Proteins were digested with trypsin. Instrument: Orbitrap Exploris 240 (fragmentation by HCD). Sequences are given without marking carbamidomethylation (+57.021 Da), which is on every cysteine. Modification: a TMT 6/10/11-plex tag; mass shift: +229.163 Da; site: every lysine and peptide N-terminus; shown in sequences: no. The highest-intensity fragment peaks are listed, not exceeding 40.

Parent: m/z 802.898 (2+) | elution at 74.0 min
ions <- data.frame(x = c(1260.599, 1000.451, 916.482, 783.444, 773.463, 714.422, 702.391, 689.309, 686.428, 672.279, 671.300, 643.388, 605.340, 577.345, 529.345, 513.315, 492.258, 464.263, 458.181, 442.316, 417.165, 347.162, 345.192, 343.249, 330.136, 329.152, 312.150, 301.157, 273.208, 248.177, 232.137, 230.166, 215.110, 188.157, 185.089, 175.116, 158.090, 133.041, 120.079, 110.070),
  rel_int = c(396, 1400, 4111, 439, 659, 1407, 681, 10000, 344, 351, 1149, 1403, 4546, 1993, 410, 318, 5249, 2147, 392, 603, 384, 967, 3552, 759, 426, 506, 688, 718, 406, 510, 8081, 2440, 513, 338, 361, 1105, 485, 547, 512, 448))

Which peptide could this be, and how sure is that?
DFLPVDPSASN[+0.9840]GR (confident, 99%)

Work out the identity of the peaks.
| m/z | ion |
|---|---|
| 175.116 | y1 |
| 232.137 | y2 |
| 347.162 | y3 |
| 689.309 | y7 |
| 1000.451 | y10 |
| 1260.599 | y12 |
| 345.192 | b1 |
| 492.258 | b2 |
| 605.340 | b3 |
| 702.391 | b4 |
| 916.482 | b6 |
| 158.090 | y1-NH3 |
| 215.110 | y2-NH3 |
| 329.152 | y3-H2O |
| 330.136 | y3-NH3 |
| 417.165 | y4-NH3 |
| 671.300 | y7-H2O |
| 672.279 | y7-NH3 |
| 783.444 | b5-H2O |
| 464.263 | a2 |
| 577.345 | a3 |
| 185.089 | internal PS |
| 312.150 | internal PVD |
| 458.181 | internal PSASN[+0.9840] |
| 120.079 | Imm-F |
| 230.166 | whole tag |

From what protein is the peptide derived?
Receptor-type tyrosine-protein phosphatase S (Ptprs, B0V2N1), residues 171 to 183.